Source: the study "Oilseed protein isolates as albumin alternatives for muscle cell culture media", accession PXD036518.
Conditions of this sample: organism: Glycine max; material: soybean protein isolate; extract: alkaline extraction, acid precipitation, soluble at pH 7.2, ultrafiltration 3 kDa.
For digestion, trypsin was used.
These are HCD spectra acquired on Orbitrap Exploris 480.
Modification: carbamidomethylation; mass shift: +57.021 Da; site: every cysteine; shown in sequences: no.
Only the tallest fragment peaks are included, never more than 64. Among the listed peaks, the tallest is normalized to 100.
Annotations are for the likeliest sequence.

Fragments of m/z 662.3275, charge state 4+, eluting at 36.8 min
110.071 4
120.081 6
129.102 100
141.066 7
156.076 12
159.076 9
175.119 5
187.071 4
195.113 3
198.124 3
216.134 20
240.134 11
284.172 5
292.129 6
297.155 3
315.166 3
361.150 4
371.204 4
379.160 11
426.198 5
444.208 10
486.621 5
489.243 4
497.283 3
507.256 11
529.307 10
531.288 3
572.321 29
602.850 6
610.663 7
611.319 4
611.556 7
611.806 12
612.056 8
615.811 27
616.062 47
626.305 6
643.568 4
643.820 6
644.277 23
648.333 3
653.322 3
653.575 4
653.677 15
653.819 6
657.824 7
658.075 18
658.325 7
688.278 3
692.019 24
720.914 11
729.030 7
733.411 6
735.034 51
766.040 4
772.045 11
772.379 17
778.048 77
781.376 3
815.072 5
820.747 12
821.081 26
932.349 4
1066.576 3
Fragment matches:
175.119 → y1
497.283 → y4
602.850 → y10^2+
486.621 → y12^3+
529.307 → y13^3+
572.321 → y14^3+
610.663 → y15^3+
653.677 → y16^3+
692.019 → y17^3+
735.034 → y18^3+
778.048 → y19^3+
820.747 → y20^3+
615.811 → y20^4+
187.071 → b2
315.166 → b3
444.208 → b4
688.278 → b6
932.349 → b8
733.411 → y6-17
720.914 → y12-17^2+
297.155 → b3-18
426.198 → b4-18
159.076 → a2
657.824 → precursor-18^4+
658.075 → precursor-17^4+
120.081 → imm(F)
616.062 → y20^4+ iso1
658.325 → precursor-17^4+ iso1
821.081 → y20^3+ iso1
Plausible peptides: {"GEKEEDEDEQPRPIPFPRPQPR": "99%"}
Error: -0.9 ppm
Share of listed intensity explained: 56%
Order not shown by the fragments: G1-E2, P11-R12, P13-R18, P19-P21